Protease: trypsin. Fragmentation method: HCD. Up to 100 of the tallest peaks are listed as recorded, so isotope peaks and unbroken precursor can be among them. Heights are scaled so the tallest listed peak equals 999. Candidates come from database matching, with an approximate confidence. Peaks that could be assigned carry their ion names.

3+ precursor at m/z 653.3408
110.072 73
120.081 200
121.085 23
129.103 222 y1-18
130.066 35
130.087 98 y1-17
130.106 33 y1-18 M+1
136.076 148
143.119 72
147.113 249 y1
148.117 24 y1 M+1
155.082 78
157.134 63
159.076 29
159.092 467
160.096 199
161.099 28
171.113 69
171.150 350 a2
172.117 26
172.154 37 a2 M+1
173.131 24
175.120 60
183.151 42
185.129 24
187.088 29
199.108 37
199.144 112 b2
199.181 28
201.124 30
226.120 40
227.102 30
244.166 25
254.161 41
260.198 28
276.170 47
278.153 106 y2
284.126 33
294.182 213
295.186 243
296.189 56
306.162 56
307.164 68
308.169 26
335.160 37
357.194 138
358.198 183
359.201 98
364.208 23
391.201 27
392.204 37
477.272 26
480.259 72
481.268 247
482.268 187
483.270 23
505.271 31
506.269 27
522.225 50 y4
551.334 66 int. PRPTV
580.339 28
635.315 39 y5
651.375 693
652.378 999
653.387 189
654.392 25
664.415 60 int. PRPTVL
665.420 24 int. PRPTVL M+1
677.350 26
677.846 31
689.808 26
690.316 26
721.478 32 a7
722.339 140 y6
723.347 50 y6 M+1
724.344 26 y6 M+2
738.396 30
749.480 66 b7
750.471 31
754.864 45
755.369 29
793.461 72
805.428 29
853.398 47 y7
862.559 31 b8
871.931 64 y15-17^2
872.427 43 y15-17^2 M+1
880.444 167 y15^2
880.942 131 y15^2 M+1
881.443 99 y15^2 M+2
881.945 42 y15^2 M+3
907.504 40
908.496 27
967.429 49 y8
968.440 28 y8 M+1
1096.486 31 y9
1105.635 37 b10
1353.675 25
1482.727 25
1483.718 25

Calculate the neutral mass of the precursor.
With 1.00728 as the proton mass, (m/z − 1.00728) × 3 = 1957.001 Da.

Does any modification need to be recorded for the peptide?
None.

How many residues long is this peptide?
17 residues long.

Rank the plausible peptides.
#1 VVPRPTVLENMSLDEMK | 0.99